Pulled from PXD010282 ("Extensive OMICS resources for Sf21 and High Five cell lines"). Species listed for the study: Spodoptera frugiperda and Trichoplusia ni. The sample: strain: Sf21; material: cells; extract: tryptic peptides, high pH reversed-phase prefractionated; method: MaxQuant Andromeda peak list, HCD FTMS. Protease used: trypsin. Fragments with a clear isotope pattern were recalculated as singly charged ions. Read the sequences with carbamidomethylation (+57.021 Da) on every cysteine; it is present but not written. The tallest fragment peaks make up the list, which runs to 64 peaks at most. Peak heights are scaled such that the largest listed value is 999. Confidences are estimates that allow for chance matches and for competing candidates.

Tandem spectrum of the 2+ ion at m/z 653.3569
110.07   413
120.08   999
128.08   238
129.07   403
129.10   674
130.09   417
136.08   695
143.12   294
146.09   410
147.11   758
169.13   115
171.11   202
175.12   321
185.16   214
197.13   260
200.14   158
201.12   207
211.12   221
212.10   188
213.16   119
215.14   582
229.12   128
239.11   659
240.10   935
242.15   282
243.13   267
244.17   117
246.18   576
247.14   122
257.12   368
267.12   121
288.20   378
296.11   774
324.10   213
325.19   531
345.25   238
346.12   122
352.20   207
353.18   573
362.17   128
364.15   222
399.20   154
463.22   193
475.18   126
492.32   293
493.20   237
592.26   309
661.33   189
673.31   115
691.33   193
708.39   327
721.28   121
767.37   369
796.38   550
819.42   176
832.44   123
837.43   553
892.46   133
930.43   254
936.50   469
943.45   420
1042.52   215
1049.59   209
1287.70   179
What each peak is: y1 +K 147.11, y2 +V 246.18, y3 +V 345.25, y4 +F 492.32, y6 +TD 708.39, y7 +E 837.43, y8 +V 936.50, y9 +I 1049.59, b2 +QQ 257.12, y1-H2O 129.10, y1-NH3 130.09, y7-H2O 819.42, b2-H2O 239.11, b2-NH3 240.10, b3-H2O 352.20, b3-NH3 353.18, b7-H2O 796.38, b8-H2O 943.45, b9-H2O 1042.52, int. IV-CO 185.16, int. IV 213.16, int. QI 242.15, int. FV 247.14, int. ETD 346.12, int. DFV 362.17, int. TDF 364.15, int. TDFV 463.22, int. ETDF 493.20, immonium F 120.08
Interpretation: QQIVETDFVVK (99%)
Chemical formula: C59H96N14O19 | Theoretical neutral mass: 1304.6976 Da | Error: +1.2 ppm | Explained intensity: 54% | Bond coverage: 8 of 10 | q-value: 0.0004 | Residues whose order the peaks leave open: T6-D7